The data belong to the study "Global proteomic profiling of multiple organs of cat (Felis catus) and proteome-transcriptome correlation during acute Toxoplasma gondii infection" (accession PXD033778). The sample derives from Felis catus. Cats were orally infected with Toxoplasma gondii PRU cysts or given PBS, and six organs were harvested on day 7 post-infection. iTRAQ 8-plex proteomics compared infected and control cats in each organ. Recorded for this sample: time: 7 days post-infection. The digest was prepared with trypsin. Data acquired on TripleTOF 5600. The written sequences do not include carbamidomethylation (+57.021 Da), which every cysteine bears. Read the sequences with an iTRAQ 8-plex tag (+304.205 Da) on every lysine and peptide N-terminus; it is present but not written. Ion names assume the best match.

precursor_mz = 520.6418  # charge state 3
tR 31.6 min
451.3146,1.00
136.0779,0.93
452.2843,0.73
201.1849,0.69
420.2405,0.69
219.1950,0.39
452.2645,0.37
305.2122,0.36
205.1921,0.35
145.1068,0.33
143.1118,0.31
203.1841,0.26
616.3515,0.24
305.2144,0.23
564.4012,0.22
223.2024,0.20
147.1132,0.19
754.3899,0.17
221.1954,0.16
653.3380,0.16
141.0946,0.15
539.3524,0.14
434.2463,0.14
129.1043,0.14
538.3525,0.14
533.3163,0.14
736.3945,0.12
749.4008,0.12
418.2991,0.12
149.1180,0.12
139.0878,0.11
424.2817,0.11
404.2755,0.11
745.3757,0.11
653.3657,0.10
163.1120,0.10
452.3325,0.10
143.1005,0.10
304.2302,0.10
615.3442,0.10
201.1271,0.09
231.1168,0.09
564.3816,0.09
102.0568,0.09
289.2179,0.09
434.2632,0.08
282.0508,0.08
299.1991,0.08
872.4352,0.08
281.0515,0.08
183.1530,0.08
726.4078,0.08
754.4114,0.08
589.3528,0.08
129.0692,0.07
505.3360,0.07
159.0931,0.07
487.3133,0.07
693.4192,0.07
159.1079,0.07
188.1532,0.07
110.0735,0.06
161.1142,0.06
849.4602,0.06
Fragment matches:
mz,ion
102.0568,imm E
305.2144,cleaved tag
424.2817,a1
451.3146,y1
452.2843,b1
564.4012,y2
653.3657,b3
736.3945,b4-H2O
754.4114,b4
849.4602,b5-H2O
Putative peptide: FSNTLELK (0.98)
Formula: C57[13C]14H118N16[15N]2O20 | Calculated mass: 1558.9180 Da | Precursor mass error: -9.2 ppm | Share of listed intensity explained: 23% | Bonds covered: 5 of 7 | Precursor neutral mass: 1558.904 Da | Order taken from the database: S2-N3, L5-E6